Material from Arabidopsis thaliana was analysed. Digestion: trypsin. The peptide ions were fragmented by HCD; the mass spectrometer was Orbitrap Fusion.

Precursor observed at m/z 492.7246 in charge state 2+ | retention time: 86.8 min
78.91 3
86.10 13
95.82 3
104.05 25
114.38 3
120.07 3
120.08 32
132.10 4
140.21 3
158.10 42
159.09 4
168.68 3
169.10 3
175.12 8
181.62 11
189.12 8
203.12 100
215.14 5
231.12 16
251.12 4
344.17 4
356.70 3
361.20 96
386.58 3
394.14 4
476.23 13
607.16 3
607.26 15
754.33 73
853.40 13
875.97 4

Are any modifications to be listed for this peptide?
No modification to report.

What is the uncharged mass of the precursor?
Take the m/z, subtract 1.00728, multiply what remains by 2, and you get 983.435 Da.

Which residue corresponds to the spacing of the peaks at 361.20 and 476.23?
The step is 115.03; aspartate (D) has residue mass 115.03 and matches it.

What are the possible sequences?
1. MVFMDWR	0.99

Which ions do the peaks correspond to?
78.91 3 none
86.10 13 none
95.82 3 none
104.05 25 immonium M
114.38 3 none
120.07 3 none
120.08 32 immonium F
132.10 4 none
140.21 3 none
158.10 42 none
159.09 4 immonium W
168.68 3 none
169.10 3 none
175.12 8 y1
181.62 11 none
189.12 8 none
203.12 100 a2
215.14 5 none
231.12 16 b2
251.12 4 none
344.17 4 y2-NH3
356.70 3 none
361.20 96 y2
386.58 3 none
394.14 4 internal-FMD
476.23 13 y3
607.16 3 none
607.26 15 y4
754.33 73 y5
853.40 13 y6
875.97 4 none

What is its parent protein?
Lycopene beta cyclase, chloroplastic (LCY1, Q38933), residues 256 to 262 (not unique: other genes encoding it, 2).

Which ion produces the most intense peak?
The signal at m/z 203.12 corresponds to a2, namely the first 2 residues (MV), charge 1+, minus CO.